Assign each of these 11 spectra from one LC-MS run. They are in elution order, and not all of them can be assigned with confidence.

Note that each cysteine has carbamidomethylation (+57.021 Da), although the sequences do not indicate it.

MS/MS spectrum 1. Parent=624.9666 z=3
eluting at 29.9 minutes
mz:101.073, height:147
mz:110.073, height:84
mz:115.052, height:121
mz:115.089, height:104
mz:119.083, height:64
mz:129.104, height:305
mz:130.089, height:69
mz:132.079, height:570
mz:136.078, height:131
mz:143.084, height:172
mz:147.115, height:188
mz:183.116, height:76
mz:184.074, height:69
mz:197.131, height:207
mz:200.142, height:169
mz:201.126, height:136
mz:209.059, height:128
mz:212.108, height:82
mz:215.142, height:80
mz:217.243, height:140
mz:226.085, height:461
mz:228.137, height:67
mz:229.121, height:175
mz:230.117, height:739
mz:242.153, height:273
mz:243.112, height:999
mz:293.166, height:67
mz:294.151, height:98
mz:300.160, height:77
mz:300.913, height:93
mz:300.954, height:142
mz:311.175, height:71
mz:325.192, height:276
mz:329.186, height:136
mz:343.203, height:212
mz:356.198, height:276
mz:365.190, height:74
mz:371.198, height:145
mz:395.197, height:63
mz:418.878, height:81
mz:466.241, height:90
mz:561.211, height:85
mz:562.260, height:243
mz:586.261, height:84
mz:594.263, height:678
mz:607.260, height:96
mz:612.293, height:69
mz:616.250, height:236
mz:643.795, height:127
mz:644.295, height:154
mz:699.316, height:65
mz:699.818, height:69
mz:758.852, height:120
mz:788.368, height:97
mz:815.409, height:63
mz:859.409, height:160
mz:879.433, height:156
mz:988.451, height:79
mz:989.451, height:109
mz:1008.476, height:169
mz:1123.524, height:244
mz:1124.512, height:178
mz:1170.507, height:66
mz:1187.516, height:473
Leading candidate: unidentified

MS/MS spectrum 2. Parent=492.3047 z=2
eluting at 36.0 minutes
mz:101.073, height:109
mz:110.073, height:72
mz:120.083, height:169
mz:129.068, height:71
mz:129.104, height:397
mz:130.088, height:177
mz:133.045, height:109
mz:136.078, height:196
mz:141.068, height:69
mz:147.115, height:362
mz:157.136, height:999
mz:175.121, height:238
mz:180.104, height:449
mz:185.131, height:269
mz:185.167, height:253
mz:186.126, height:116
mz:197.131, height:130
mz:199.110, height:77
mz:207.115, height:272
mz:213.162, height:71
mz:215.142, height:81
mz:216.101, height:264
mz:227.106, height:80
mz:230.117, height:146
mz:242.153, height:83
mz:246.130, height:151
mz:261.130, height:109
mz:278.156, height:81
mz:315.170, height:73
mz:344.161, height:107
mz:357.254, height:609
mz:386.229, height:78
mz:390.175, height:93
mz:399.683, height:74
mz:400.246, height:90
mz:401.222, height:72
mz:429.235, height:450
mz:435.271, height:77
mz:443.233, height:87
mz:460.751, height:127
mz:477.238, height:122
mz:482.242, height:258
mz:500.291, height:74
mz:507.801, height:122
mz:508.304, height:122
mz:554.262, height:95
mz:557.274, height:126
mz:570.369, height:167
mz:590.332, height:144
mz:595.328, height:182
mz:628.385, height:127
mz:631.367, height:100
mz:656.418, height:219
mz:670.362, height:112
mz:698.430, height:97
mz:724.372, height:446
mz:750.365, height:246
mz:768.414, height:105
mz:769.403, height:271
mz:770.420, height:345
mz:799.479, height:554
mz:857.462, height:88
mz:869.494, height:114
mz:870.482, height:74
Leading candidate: no reliable match

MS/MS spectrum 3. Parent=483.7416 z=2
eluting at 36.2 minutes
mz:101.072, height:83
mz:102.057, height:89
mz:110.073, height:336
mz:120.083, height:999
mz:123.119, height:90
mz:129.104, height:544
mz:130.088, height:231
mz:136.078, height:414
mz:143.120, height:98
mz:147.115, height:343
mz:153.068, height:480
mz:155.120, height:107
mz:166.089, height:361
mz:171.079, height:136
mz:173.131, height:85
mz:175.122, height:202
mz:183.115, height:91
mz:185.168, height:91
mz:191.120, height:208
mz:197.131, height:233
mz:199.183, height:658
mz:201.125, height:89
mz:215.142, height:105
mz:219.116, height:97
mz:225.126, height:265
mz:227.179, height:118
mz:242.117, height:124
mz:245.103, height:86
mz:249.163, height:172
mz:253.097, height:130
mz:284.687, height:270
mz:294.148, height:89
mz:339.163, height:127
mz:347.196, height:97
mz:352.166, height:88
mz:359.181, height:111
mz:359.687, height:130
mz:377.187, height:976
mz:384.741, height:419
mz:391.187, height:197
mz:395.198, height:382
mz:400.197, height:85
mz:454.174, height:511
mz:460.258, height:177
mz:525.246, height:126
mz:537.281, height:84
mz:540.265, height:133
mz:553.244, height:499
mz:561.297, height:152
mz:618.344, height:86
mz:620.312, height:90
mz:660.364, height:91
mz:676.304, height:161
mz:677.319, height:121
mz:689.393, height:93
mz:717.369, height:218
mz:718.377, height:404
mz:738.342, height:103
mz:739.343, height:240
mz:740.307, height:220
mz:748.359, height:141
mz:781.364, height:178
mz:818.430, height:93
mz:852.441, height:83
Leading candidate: KGDERSM[Oxidation]K (very weak)
Fragment assignments:
102.06	immonium E
129.10	y1-H2O
130.09	y1-NH3
147.12	y1
294.15	y2
391.19	y6^2+
537.28	y4
781.36	y6

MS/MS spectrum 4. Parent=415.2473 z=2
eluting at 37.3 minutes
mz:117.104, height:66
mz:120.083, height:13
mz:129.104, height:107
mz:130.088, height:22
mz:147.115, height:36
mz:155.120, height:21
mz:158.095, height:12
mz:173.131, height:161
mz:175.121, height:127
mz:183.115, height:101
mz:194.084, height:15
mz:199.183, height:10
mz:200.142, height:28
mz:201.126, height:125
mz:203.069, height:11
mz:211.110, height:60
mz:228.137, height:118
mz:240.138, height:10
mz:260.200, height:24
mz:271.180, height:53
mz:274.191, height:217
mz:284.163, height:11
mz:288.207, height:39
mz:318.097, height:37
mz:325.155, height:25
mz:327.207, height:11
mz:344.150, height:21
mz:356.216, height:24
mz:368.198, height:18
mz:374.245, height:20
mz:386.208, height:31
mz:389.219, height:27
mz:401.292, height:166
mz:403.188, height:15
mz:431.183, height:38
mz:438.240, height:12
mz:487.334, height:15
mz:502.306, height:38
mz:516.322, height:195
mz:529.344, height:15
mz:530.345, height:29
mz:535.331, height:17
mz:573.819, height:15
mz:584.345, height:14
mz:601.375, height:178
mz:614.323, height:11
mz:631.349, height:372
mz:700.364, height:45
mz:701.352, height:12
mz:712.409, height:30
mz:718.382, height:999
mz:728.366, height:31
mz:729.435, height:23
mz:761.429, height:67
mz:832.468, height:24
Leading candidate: EVNLNIK (moderate)
Fragment assignments:
130.09	y1-NH3
147.12	y1
201.13	a2
211.11	b2-H2O
260.20	y2
325.16	b3-H2O
374.25	y3
438.24	b4-H2O
584.35	y5-NH3
601.38	y5

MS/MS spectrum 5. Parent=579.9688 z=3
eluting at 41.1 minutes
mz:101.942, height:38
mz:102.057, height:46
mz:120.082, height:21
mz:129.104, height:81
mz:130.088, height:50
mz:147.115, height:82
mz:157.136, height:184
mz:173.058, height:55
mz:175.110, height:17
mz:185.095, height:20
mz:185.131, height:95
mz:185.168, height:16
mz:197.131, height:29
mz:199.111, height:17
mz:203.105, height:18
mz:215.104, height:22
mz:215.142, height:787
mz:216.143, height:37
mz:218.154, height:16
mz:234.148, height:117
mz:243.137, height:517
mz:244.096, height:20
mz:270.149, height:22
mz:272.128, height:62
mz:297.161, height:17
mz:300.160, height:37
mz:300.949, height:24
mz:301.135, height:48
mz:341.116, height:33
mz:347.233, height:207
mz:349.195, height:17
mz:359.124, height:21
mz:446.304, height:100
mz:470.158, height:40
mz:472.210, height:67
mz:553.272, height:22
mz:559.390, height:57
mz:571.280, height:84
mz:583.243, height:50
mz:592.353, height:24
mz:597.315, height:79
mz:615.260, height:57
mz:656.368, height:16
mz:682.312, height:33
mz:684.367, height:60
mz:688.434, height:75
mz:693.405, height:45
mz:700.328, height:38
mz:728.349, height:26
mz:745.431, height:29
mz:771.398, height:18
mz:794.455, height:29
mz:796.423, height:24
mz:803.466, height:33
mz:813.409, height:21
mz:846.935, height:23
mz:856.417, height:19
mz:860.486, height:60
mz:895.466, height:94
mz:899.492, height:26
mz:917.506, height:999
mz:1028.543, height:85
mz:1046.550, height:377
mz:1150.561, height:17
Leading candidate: none found

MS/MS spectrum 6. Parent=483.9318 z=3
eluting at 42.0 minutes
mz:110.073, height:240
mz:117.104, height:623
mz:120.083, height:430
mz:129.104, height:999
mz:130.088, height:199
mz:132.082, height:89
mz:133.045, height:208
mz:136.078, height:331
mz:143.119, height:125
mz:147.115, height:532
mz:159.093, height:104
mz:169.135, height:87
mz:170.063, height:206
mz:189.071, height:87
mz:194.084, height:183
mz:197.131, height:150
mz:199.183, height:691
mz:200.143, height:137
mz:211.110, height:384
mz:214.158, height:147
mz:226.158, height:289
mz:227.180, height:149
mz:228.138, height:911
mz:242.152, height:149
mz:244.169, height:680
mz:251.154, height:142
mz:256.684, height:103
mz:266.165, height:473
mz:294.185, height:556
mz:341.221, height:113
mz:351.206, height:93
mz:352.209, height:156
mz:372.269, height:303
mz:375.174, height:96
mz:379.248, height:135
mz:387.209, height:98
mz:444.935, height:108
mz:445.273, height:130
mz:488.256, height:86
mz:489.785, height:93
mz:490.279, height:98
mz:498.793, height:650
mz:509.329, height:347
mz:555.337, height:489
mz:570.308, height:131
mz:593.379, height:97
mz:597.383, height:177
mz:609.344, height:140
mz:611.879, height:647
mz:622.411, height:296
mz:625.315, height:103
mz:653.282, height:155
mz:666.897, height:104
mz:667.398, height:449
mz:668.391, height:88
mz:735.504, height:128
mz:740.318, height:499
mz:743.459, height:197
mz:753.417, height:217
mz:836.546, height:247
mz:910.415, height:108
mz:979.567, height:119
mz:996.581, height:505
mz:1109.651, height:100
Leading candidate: IKNLAGLSDEDFK (strong)
Fragment assignments:
120.08	immonium F
129.10	y1-H2O
130.09	y1-NH3
147.12	y1
226.16	b4-H2O^2+
294.19	y2
597.38	b6
653.28	y5
740.32	y6
910.42	y8
Probably co-isolated: VQLICTLIHKPK [z=3] - b2 228.14, y2 244.17, b3 341.22, y4 509.33, y5 622.41, y7 836.55, y8 996.58

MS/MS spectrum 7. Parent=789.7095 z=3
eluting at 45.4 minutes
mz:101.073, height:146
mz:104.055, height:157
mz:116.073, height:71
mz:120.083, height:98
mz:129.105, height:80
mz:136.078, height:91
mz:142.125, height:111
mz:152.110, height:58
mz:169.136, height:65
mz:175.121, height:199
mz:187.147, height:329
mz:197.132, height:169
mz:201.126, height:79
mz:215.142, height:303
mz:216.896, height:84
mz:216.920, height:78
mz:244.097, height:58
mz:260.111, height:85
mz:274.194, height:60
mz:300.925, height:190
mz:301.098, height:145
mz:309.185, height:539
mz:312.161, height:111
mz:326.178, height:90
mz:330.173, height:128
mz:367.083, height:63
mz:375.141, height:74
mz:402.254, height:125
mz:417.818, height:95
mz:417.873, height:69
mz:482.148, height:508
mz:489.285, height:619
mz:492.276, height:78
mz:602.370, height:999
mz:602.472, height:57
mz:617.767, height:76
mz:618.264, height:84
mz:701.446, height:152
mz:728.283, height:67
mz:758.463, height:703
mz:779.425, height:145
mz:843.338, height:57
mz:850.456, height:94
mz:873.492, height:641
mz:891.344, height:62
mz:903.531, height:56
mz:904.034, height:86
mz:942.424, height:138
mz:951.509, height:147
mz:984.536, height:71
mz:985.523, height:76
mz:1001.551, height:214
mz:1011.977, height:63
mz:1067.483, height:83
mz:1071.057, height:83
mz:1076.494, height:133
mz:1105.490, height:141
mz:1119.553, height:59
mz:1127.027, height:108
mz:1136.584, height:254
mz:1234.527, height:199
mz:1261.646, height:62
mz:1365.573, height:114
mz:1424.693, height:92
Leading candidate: unassigned

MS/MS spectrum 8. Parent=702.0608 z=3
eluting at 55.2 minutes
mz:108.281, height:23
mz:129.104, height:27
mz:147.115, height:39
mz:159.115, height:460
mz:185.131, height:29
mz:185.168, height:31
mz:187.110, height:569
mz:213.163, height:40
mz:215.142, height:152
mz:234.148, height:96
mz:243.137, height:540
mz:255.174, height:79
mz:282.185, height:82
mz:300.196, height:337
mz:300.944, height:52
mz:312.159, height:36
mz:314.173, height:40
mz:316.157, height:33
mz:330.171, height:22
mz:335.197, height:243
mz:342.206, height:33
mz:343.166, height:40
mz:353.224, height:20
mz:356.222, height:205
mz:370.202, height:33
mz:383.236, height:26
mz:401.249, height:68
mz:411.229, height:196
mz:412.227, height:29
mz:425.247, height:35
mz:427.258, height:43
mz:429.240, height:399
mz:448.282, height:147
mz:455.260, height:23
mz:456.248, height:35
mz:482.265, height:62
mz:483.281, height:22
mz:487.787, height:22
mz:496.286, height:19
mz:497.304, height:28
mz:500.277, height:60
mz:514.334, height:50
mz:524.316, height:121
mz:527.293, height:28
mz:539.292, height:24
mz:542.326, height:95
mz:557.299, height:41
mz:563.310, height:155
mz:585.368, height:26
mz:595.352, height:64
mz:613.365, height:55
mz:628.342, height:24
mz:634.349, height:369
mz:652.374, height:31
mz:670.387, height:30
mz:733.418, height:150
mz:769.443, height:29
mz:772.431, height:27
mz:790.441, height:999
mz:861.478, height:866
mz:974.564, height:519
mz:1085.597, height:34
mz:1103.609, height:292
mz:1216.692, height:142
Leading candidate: unassigned

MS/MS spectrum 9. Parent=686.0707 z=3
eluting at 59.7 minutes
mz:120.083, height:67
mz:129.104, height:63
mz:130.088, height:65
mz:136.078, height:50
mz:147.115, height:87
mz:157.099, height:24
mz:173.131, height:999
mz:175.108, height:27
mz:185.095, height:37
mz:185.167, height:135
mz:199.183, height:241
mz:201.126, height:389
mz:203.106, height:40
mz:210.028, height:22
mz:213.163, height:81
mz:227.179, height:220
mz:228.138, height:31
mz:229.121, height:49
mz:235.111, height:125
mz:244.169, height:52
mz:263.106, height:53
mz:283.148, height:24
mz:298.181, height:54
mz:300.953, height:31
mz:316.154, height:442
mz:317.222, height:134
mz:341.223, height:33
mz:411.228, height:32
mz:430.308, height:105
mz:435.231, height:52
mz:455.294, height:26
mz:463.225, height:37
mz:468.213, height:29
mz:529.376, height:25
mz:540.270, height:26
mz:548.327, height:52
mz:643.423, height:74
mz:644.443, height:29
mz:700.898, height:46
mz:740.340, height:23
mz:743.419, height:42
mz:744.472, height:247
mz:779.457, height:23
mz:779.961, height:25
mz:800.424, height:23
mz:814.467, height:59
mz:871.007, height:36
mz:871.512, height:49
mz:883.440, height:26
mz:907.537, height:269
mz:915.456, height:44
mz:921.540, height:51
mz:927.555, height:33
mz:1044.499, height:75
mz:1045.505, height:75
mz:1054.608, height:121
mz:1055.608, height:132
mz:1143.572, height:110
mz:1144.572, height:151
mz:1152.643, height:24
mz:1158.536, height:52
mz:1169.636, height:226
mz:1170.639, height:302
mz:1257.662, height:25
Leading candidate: TTLLNILSTIDKPTNGQVK (strong)
Fragment assignments:
129.10	y1-H2O
130.09	y1-NH3
147.12	y1
175.11	a2
185.10	b2-H2O
203.11	b2
298.18	b3-H2O
700.90	y13^2+
743.42	y7
814.47	y15^2+
871.01	y16^2+
871.51	y8
927.56	y17^2+
Probably co-isolated: SLDFYTNVLGLK [z=2] - b2 201.13, b3 316.15, y3 317.22, y4 430.31, b4 463.23, y5 529.38, y6 643.42, y7 744.47, y8 907.54, y9 1054.61, y10 1169.64

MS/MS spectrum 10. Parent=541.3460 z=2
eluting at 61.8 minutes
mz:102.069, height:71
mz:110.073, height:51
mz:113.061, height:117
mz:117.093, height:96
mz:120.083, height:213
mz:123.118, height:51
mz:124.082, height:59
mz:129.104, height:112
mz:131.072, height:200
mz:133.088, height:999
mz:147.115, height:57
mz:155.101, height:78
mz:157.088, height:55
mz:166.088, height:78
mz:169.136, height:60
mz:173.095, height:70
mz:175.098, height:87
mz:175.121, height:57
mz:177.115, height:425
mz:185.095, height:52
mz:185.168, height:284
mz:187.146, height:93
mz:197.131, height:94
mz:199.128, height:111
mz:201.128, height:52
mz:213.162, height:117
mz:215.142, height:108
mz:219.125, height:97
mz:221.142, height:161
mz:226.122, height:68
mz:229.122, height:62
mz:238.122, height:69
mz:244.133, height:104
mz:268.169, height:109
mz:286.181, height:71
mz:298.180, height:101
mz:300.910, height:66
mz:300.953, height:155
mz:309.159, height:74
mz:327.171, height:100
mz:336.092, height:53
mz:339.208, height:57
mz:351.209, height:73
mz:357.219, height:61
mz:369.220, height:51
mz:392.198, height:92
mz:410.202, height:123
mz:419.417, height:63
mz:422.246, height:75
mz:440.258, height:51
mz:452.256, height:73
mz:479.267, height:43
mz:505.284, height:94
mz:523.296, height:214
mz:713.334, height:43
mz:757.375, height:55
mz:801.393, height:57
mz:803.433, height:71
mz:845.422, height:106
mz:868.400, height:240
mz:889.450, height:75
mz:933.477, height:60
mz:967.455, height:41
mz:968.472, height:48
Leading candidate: no confident match

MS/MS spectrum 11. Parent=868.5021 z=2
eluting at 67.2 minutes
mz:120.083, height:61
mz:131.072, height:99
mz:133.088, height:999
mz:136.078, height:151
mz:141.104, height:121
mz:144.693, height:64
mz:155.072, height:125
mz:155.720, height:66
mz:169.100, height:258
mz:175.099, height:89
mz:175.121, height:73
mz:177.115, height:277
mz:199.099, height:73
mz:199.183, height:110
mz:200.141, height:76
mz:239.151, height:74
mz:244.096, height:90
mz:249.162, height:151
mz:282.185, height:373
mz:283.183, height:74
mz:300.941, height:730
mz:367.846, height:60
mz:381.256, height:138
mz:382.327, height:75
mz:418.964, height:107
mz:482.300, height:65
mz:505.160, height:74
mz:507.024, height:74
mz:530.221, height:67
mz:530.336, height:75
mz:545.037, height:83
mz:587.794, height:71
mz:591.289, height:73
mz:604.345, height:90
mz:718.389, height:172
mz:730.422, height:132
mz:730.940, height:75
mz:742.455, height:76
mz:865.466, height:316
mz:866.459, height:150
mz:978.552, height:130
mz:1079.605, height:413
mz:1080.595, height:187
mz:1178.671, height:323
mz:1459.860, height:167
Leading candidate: YLPAIVTLFNSTIQR (very strong)
Fragment assignments:
120.08	immonium F
136.08	immonium Y
175.12	y1
249.16	a2
282.19	int. LPA
381.26	int. PAIV
482.30	int. PAIVT
604.35	y5
718.39	y6
730.42	y13^2+
865.47	y7
978.55	y8
1079.61	y9
1178.67	y10
1459.86	y13

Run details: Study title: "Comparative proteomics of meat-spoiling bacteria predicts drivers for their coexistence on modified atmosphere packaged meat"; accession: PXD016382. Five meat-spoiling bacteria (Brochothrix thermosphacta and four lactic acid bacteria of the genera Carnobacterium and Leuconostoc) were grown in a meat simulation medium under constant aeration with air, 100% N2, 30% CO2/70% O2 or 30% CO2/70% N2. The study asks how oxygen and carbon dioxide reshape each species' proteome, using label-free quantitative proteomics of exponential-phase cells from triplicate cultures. Proteins were subjected to digestion with trypsin. Fragmentation by HCD; spectra measured on Q Exactive HF-X.